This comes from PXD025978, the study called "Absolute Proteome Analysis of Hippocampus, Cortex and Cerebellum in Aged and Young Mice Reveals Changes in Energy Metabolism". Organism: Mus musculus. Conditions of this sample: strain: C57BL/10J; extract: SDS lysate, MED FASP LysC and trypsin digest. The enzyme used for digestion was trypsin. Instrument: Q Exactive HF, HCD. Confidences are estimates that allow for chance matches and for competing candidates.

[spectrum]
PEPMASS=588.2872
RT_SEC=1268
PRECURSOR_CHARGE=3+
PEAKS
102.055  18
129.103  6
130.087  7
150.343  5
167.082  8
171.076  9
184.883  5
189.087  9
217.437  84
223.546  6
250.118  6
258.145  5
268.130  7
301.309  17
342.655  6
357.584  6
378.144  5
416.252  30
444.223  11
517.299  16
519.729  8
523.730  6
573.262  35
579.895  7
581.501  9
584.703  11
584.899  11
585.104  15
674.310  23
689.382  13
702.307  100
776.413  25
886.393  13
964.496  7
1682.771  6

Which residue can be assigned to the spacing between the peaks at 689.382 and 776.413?
Between the peaks lies a gap of 87.031, matching serine (S), for which the residue mass is 87.032.

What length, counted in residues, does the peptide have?
Residue count: 17.

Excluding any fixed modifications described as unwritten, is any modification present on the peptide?
Nope.

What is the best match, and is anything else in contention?
RSAEEEPSTSTATPTAK [0.99]

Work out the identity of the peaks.
702.307: b6 | 573.262: b5 | 416.252: y4 | 776.413: y8 | 674.310: b13++ | 102.055: imm E | 517.299: y5 | 886.393: b8 | 689.382: y7 | 444.223: b4 | 189.087: int. ST | 171.076: int. ST-H2O | 130.087: y1-NH3 | 964.496: y10 | 342.655: b6-H2O++ | 129.103: y1-H2O

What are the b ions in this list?
b4, b5, b6, b8 and b13.

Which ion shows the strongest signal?
The ion b6 accounts for m/z 702.307: the first 6 residues (RSAEEE), charge 1+.

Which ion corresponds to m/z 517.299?
Ion y5 is the peak at m/z 517.299: the last 5 residues (TPTAK), charge 1+.

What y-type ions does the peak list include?
y4, y5, y7, y8 and y10.